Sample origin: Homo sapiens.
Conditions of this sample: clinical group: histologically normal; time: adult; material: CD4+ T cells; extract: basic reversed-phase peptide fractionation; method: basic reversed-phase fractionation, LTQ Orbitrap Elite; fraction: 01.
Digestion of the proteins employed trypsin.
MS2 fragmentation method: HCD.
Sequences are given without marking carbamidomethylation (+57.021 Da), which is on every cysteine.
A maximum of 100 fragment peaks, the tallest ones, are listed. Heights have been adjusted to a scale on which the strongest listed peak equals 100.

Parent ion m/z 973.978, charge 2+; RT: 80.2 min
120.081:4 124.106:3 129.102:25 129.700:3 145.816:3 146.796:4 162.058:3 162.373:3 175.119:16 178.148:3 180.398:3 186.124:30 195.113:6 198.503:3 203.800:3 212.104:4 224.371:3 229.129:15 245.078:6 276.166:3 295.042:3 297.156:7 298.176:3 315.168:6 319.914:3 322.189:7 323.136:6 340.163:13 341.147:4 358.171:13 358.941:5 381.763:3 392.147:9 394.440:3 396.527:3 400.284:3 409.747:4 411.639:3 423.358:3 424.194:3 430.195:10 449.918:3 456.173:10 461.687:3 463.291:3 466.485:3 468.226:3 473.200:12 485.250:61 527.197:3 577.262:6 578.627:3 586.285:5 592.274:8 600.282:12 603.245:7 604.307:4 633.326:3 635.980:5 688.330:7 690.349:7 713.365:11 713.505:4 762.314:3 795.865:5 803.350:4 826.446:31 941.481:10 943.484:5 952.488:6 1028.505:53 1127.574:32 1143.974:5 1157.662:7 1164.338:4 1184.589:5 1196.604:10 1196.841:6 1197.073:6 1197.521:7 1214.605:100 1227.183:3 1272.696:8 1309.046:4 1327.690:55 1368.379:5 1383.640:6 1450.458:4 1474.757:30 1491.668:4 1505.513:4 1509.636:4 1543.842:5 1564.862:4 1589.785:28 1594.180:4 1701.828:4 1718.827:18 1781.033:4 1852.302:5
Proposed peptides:
#1 [+43.0058]-GKEDFLSVSDIIDYFR | 99%
Mods: carbamylation on the N-terminus
Molecular formula: C88H131N21O29
Monoisotopic mass: 1945.9422 Da
Explained intensity: 61%
Taxon: Homo sapiens
Order taken from the database: G1-K2
Fragment assignments:
175.119 → y1
322.189 → y2
485.250 → y3
600.282 → y4
713.365 → y5
826.446 → y6
941.481 → y7
1028.505 → y8
1127.574 → y9
1214.605 → y10
1327.690 → y11
1474.757 → y12
1589.785 → y13
1718.827 → y14
229.129 → b2
358.171 → b3
473.200 → b4
468.226 → y3-NH3
1196.604 → y10-H2O
212.104 → b2-NH3
340.163 → b3-H2O
341.147 → b3-NH3
456.173 → b4-NH3
603.245 → b5-NH3
803.350 → b7-NH3
245.078 → internal ED
392.147 → internal EDF
120.081 → imm(F)